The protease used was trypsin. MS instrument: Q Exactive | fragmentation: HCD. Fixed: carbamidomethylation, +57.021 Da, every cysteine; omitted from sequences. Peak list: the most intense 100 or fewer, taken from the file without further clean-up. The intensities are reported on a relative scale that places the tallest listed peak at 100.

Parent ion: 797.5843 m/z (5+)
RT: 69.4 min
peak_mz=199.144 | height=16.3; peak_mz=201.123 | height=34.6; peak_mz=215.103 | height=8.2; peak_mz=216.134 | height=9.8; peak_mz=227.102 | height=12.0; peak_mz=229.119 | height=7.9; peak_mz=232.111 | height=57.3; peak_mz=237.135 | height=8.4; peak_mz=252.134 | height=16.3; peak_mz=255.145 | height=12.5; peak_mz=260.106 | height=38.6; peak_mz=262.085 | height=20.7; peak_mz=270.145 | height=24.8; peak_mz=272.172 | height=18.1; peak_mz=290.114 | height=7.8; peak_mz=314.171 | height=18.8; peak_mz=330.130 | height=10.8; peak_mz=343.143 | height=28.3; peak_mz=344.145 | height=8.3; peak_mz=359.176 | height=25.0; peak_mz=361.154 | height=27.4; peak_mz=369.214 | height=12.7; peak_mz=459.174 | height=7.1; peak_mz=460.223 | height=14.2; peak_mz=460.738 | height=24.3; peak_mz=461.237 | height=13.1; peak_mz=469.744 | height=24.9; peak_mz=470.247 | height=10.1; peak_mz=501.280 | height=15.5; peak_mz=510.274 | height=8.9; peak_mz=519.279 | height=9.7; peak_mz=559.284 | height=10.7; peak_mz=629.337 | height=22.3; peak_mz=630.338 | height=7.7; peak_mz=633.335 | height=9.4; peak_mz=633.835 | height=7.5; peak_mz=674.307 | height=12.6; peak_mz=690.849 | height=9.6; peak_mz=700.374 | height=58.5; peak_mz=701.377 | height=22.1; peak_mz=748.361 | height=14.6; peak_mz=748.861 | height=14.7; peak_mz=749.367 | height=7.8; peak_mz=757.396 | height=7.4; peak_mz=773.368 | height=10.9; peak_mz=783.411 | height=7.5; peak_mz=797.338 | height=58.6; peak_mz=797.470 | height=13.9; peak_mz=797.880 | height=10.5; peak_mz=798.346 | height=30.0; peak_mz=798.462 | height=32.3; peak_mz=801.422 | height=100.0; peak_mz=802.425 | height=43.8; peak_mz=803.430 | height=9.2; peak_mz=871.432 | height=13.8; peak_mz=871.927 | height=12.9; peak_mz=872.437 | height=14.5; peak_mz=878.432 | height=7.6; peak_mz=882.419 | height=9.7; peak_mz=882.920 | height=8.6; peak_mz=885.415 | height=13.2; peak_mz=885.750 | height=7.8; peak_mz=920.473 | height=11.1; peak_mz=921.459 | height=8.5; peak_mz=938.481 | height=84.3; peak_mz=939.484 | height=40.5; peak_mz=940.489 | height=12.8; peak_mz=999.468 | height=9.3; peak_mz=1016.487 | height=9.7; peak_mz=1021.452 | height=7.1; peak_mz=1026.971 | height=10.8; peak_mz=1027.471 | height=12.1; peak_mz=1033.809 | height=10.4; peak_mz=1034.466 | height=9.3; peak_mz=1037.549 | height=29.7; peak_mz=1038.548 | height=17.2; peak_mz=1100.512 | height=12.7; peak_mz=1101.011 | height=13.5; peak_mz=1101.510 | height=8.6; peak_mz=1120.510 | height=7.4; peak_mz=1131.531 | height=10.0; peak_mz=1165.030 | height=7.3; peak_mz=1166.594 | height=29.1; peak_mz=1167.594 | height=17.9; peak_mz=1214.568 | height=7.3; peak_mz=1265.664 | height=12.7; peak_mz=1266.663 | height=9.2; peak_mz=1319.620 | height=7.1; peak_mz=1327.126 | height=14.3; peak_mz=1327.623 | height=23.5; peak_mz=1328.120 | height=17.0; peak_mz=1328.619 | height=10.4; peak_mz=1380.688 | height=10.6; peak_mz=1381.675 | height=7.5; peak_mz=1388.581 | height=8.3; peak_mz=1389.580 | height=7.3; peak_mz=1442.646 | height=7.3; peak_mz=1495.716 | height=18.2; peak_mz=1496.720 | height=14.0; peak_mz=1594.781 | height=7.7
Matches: unknown
Measured neutral mass: 3982.885 Da